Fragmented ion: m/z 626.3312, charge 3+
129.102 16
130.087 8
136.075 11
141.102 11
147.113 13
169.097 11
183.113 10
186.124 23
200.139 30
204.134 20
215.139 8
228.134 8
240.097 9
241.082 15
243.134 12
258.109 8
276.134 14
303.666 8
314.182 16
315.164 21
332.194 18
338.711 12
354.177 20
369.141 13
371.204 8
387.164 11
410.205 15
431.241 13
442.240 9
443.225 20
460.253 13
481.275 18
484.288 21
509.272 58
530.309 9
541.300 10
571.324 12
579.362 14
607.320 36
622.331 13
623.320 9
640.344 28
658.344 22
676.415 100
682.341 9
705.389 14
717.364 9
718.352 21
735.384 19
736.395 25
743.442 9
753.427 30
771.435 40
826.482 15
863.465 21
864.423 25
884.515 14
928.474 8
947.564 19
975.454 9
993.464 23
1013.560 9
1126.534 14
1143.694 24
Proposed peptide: [Carbamidomethyl]-NAKISSLLEEQFQQGK
Estimated probability: 60%
Other possibilities: NAK[Carbamidomethyl]ISSLLEEQFQQGK [10%]; anything else [30%]
Measured neutral mass: 1875.972 Da
Fragment matches, taking the likeliest candidate: y1 147.113 | y2 204.134 | y3 332.194 | y4 460.253 | y5 607.320 | y6 735.384 | y7 864.423 | y8 993.464 | b3 371.204 | b4 484.288 | b5 571.324 | b6 658.344 | b7 771.435 | b8 884.515 | b9 1013.560 | y1-H2O 129.102 | y1-NH3 130.087 | y2-H2O 186.124 | y3-H2O 314.182 | y3-NH3 315.164 | y4-H2O 442.240 | y4-NH3 443.225 | y6-NH3 718.352 | y8-H2O 975.454 | b3-NH3 354.177 | b6-H2O 640.344 | b7-H2O 753.427 | a7 743.442

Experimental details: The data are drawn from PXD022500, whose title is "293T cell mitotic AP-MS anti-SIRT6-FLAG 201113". The sample was sourced from Homo sapiens. Digestion of the proteins employed trypsin. Precursors were fragmented using HCD; instrument: Q Exactive HF.